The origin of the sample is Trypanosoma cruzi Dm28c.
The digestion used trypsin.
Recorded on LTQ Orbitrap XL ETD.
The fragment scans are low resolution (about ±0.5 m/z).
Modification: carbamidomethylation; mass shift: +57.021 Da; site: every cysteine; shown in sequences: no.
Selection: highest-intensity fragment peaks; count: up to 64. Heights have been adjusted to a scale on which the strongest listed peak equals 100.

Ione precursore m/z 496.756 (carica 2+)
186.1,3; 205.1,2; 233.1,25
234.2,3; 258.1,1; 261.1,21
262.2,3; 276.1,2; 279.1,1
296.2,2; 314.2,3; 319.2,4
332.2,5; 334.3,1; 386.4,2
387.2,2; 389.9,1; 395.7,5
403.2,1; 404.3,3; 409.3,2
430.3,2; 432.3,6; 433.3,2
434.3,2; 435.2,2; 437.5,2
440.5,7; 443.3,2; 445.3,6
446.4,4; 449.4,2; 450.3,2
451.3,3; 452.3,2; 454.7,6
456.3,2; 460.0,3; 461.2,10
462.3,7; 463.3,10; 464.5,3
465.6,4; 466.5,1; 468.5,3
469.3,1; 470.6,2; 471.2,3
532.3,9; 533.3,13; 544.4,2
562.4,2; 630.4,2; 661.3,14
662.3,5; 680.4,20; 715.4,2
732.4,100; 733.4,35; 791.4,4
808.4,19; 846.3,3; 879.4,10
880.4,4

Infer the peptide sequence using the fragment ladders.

Precursor record: m/z 496.756 | charge 2+ | neutral mass 991.497 Da.

With water plus a proton (19.018) as the starting point, the y ladder from the C-terminus reads:
y2 276.1: +257.1 = possibly A + W, or C(+57.02) + P, or E + K/Q, or R + T
y3 404.3: +128.2 = K/Q
y4 532.3: +128.0 = K/Q
y5 661.3: +129.0 = E
y6 732.4: +71.1 = A
y7 879.4: +147.0 = F
Taking the last y ion from MH+ leaves 113.1 = L/I

b-ion ladder, read starting at the N-terminus, from a single proton (1.007):
b2 261.1: +260.1 = possibly E + M, or F + L/I, or L/I + M(+15.99), or P + Y
b3 332.2: +71.1 = A
b4 461.2: +129.0 = E
b? 846.3: +385.1 = a stretch that the mass alone does not identify
Gap from the last b ion to MH+ - H2O: 128.2 = K/Q

Across the two ladders, b 846.3 to the complement of y 276.1: 128.9 = E

IFAEQQEK, calculated mass 991.497 Da, is the peptide that was matched. Telling L from I or K from Q takes more than these masses.

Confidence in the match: 0.99
Explained peaks: a2 at 233.1, b2 at 261.1, y2 at 276.1, b3-H2O at 314.2, b3 at 332.2, y3-NH3 at 387.2, y3 at 404.3, b4-H2O at 443.3, b4 at 461.2, y4 at 532.3, y5 at 661.3, y5 iso1 at 662.3, y6 at 732.4, y6 iso1 at 733.4, b7 at 846.3, y7 at 879.4, y7 iso1 at 880.4